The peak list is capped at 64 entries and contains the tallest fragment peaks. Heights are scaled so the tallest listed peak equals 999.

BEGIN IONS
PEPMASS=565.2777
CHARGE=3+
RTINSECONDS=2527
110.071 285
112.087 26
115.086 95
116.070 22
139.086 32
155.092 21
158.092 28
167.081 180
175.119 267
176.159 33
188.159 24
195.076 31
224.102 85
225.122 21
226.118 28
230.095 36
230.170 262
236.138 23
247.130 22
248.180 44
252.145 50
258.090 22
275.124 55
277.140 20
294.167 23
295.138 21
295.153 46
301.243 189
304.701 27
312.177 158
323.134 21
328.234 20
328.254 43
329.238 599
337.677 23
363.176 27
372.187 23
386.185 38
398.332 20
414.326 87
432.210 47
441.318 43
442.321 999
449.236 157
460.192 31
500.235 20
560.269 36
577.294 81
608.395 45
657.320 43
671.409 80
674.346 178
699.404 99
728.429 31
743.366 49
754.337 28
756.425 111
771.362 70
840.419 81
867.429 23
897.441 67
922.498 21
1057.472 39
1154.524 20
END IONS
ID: (tmt)-VLPC(cam)GPS(ph)PQHHR 99%
Mods: a TMT 6/10/11-plex tag on the N-terminus, carbamidomethylation on C4 and phosphorylation on S7
Calculated monoisotopic mass: 1692.8123 Da
Matched intensity: 80%
Cleavages seen: 9 of 11
Protein match: FYVE, RhoGEF and PH domain-containing protein 1 (FGD1, P98174)
Location: 76-87
Protein's organism: Homo sapiens
Precursor neutral mass: 1692.811 Da
Explained peaks:
175.119  y1
312.177  y2
449.236  y3
225.122  y3 2+
577.294  y4
674.346  y5
337.677  y5 2+
329.238  b1
442.321  b2
699.404  b4
756.425  b5
158.092  y1-NH3
294.167  y2-H2O
295.153  y2-NH3
432.210  y3-NH3
560.269  y4-NH3
657.320  y5-NH3
743.366  y6-H3PO4
372.187  y6-H3PO4 2+
840.419  y7-H3PO4
897.441  y8-H3PO4
1057.472  y9-H3PO4
1154.524  y10-H3PO4
922.498  b7-H3PO4
301.243  a1
414.326  a2
671.409  a4
728.429  a5
226.118  int(PQ)
230.095  int(PC(cam)-CO)
247.130  int(HH-CO)
258.090  int(PC(cam))
275.124  int(HH)
363.176  int(PQH)
500.235  int(PQHH)
110.071  imm H
112.087  imm R-NH3
230.170  whole tag

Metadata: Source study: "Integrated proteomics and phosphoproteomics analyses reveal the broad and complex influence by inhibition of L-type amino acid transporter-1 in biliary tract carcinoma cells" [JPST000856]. Sample species: Homo sapiens. Recorded for this sample: strain: KKU-100; material: biliary tract cancer cells; extract: IMAC phosphopeptide enrichment. Proteins were subjected to digestion with trypsin. The data come from Q Exactive.